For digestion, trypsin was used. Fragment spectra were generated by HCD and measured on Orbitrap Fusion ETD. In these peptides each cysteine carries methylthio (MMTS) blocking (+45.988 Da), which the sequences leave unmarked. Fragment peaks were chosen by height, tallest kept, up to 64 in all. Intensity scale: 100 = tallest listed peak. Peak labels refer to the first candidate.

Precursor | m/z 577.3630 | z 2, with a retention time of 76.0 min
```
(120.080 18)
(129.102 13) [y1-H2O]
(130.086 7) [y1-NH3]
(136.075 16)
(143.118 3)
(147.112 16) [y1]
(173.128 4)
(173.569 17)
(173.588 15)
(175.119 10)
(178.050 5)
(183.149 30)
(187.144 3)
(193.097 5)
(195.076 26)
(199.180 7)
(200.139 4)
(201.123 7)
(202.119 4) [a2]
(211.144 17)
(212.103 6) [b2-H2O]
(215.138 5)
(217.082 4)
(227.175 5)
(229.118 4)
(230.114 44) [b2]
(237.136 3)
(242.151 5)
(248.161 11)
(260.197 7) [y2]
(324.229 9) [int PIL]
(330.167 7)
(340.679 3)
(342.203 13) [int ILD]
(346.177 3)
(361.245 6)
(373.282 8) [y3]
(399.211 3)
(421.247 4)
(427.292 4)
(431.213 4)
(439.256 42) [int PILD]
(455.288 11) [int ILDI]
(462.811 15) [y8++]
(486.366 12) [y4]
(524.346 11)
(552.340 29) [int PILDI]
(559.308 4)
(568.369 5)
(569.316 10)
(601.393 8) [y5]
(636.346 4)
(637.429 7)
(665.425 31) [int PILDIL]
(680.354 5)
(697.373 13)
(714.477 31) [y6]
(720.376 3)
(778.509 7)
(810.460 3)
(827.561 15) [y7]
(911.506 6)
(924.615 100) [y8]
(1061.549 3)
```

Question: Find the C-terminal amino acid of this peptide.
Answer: Lysine (K).

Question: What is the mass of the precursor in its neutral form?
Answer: Evaluating 2 × (m/z − 1.00728) gives 1152.711 Da.

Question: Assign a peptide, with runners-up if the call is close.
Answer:
* TQPILDILLK, 90%

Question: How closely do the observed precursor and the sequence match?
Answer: The calculated m/z comes out at 577.3632, for an error of -0.3 ppm.

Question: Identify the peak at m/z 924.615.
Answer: The peak at m/z 924.615 is y8: the last 8 residues (PILDILLK), charge 1+.

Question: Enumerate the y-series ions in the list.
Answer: y1, y2, y3, y4, y5, y6, y7 and y8.

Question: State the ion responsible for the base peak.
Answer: m/z: 924.615 | Ion: y8 | Description: the last 8 residues (PILDILLK), charge 1+